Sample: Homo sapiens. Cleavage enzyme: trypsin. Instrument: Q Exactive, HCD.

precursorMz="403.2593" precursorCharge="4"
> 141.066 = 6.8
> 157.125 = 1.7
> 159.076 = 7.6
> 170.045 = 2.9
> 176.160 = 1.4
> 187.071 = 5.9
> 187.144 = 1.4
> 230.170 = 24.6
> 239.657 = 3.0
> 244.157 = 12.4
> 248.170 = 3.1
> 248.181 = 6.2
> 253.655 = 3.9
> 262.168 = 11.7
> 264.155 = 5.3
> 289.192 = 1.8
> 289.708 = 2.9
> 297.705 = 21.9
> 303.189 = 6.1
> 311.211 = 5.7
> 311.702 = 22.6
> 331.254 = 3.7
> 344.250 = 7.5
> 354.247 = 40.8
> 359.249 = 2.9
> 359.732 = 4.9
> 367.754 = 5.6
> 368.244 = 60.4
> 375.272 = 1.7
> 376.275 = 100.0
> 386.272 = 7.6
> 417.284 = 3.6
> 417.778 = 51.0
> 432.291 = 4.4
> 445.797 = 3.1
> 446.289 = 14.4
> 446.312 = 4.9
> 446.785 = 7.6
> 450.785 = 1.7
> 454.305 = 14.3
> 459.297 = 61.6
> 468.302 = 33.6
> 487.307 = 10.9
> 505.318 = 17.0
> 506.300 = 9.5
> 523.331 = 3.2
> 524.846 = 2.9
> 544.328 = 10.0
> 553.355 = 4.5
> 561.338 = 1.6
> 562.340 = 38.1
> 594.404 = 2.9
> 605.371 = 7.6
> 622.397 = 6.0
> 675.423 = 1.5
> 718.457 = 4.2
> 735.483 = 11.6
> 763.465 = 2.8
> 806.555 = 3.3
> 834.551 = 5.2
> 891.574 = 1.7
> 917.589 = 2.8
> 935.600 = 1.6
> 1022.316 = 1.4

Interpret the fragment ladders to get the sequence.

The neutral mass of the precursor (m/z 403.2593, 4+) is 1609.008 Da.

From a start of water plus a proton (19.018), the y ions read from the C-terminal end:
y1 376.275: +357.257 = K(+229.16)
y2 505.318: +129.043 = E
y3 562.340: +57.022 = G
y4 675.423: +113.083 = L/I
From: last y ion; to: whole peptide (MH+); difference: 934.59 = a gap, not read here

b-ion ladder, read starting at the N-terminus, from a single proton (1.007):
b1 386.272: +385.265 = R with the terminal +229.16
b2 523.331: +137.059 = H
b3 622.397: +99.066 = V
b4 735.483: +113.086 = L/I
b5 834.551: +99.068 = V
b6 935.600: +101.049 = T

matched_peptide = (+229.16)-RHVLVTLGEK(+229.16); calculated_mass = 1609.008 Da. These steps cannot tell L from I.

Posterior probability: 99%
Annotation: int. GE-CO 159.076; int. GE 187.071; intact tag 230.170; y2-H2O++ 244.157; b2-NH3++ 253.655; b2++ 262.168; b3-NH3++ 303.189; b3++ 311.702; y1-NH3 359.249; b4-NH3++ 359.732; b4++ 368.244; y1 376.275; b1 386.272; b5++ 417.778; b6-H2O++ 459.297; b6++ 468.302; y2-H2O 487.307; y2 505.318; b2-NH3 506.300; b2 523.331; b7++ 524.846; y3-H2O 544.328; b8++ 553.355; y3 562.340; a3 594.404; b3-NH3 605.371; b3 622.397; y4 675.423; b4-NH3 718.457; b4 735.483; a5 806.555; b5 834.551; b6-H2O 917.589; b6 935.600